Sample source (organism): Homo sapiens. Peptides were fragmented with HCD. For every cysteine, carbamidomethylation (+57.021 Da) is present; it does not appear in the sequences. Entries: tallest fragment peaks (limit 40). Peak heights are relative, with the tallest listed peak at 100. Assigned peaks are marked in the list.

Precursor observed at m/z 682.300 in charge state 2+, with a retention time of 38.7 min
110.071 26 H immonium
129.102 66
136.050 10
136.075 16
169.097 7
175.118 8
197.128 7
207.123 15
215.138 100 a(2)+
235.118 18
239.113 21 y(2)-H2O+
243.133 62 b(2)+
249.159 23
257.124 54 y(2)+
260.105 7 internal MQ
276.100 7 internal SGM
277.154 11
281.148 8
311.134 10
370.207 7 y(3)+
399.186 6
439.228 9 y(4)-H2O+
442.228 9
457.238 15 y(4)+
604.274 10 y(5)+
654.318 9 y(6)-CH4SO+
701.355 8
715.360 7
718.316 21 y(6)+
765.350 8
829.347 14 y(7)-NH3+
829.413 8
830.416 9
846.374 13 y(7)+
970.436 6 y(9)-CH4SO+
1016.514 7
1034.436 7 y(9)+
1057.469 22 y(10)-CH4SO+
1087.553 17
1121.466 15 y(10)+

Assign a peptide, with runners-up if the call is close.
LESGMQNM(+15.99)SIHT [99%]

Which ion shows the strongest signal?
The ion observed at m/z 215.138 is a(2)+. It represents the first 2 residues (LE), charge 1+, minus CO.

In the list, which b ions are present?
b2.

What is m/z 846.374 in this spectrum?
The ion observed at m/z 846.374 is y(7)+. It represents the last 7 residues (QNMSIHT), charge 1+.